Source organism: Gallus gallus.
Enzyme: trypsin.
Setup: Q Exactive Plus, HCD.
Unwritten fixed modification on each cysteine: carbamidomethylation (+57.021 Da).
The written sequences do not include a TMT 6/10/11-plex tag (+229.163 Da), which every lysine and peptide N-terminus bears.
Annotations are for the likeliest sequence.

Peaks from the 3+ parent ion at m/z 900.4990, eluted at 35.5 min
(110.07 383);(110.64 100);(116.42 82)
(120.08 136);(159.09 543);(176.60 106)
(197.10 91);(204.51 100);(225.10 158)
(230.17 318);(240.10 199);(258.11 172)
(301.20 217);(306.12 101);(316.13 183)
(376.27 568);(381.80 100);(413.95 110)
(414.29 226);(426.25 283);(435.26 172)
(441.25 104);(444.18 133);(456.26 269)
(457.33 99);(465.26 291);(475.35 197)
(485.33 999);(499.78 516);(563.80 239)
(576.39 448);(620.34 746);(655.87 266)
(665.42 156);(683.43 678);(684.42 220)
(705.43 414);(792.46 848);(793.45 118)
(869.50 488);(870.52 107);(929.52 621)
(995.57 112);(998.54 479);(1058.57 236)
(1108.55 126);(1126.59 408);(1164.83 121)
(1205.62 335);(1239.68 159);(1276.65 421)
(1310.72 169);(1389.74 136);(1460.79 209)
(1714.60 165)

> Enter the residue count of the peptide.
The peptide is 20 residues long.

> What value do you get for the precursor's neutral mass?
Take the m/z, subtract 1.00728, multiply what remains by 3, and you get 2698.475 Da.

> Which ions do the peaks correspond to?
485.33: b3
792.46: y5
683.43: b5
929.52: y6
376.27: y1
159.09: imm. W
869.50: b6
998.54: b7
576.39: y3
1276.65: y9
705.43: y4
1126.59: b8
110.07: imm. H
1205.62: y8
230.17: cleaved tag
465.26: y6^2
456.26: y6-H2O^2
1058.57: y7
414.29: b2
301.20: b1
1460.79: y11
240.10: int(EQ-H2O)
475.35: y2
316.13: int(WE)
258.11: int(EQ)
1310.72: b10
1239.68: b9
225.10: int(HS)
665.42: b5-H2O
1389.74: y10
120.08: imm. F
444.18: int(WEQ)
457.33: a3
197.10: int(HS-CO)

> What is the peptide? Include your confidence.
ALAPTWEQLALAFEHSETVK (confidence 99%)

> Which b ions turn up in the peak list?
b1, b2, b3, b5, b6, b7, b8, b9 and b10.

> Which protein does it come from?
Thioredoxin domain-containing protein 5 (RCJMB04_24o2, Q5ZIM7), residues 204 to 223 (shared; other genes: 1).

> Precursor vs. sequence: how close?
The computed m/z is 900.4985; the error is therefore +0.6 ppm.

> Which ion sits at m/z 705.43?
The m/z 705.43 peak is y4, meaning the last 4 residues (ETVK), charge 1+.